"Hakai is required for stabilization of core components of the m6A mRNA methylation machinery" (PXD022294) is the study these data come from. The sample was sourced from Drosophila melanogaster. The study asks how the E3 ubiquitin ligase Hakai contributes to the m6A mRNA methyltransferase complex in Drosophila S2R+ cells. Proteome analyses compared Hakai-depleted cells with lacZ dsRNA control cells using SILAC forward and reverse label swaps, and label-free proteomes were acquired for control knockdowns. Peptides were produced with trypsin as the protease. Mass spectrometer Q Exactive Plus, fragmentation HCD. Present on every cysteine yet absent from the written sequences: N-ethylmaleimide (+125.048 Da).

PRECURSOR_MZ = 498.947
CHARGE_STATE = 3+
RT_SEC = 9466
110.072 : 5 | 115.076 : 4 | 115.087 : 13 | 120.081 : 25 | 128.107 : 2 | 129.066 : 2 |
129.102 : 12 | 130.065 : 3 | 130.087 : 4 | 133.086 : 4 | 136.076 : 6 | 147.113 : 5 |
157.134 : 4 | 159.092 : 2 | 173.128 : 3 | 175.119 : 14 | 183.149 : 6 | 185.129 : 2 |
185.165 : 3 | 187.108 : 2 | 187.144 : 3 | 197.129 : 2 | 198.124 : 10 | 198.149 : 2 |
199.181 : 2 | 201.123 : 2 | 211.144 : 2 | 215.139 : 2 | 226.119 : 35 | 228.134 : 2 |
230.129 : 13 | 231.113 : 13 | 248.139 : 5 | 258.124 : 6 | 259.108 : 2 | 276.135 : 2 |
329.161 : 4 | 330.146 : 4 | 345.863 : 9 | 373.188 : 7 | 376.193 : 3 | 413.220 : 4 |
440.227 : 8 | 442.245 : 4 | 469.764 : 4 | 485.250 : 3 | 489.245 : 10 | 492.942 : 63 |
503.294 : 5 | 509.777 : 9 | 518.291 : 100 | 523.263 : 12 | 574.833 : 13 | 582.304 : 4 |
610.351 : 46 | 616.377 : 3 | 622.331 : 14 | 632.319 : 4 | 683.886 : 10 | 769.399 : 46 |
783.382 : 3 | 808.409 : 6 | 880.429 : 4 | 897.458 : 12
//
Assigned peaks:
  120.08 imm. F
  136.08 imm. Y
  157.13 int(AL-CO)
  173.13 int(IS-CO)
  175.12 y_1
  183.15 int(LP-CO)
  185.13 int(AL)
  201.12 int(IS)
  211.14 int(LP)
  248.14 a_2
  258.12 b_2-H2O
  259.11 b_2-NH3
  276.14 b_2
  329.16 b_3-H2O
  330.15 b_3-NH3
  413.22 y_6(2+)
  442.25 b_4-H2O
  469.76 y_7(2+)
  485.25 y_3
  492.94 precursor-H2O(3+)
  509.78 y_8-NH3(2+)
  518.29 y_8(2+)
  574.83 y_9(2+)
  582.30 y_4
  610.35 y_10(2+)
  683.89 y_11(2+)
  808.41 y_6-NH3
Putative peptide: QFALPISRPYFR
Probability: 99%
Elemental formula: C72H107N19O16; Matched intensity: 55%; Bond coverage: 9 of 11; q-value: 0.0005; Protein's organism: Drosophila melanogaster; Precursor neutral mass: 1493.819 Da; Residues whose order the peaks leave open: S7-R8, Y10-F11